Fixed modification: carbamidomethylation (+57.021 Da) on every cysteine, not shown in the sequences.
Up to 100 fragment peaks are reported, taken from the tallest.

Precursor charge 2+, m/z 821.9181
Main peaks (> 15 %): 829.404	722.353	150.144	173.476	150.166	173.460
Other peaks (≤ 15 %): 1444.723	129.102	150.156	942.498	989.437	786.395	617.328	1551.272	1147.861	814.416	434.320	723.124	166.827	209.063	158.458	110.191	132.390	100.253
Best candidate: AKPTDSTIPDEALER (prob. 90%)
Molecular formula: C69H115N19O27 | Theoretical neutral mass: 1641.8210 Da | Precursor error: +0.4 ppm | Matched intensity: 45% | Cleavages seen: 5 of 14 | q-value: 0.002 | Protein: leucine--tRNA ligase (lrs1, B6JZH5) | Taxon: Schizosaccharomyces japonicus | Residues whose order the peaks leave open: P3-T7, P9-D10, E11-R15
Ion assignments:
m/z 617.328: y_5
m/z 722.353: y_13^2+
m/z 786.395: y_14^2+
m/z 814.416: b_8
m/z 829.404: y_7
m/z 942.498: y_8

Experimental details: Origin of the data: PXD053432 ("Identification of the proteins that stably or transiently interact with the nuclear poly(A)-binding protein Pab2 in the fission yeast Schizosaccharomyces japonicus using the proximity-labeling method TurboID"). The sample was taken from Schizosaccharomyces japonicus. Experimental condition: material: vegetative cells; genotype: Pab2-TurboID fusion; treatment: bait: Pab2-TurboID proximity labeling; extract: streptavidin enrichment of biotinylated proteins. The peptides come from proteins digested with trypsin. The fragmentation method was HCD, and the measurements were made on Orbitrap Fusion.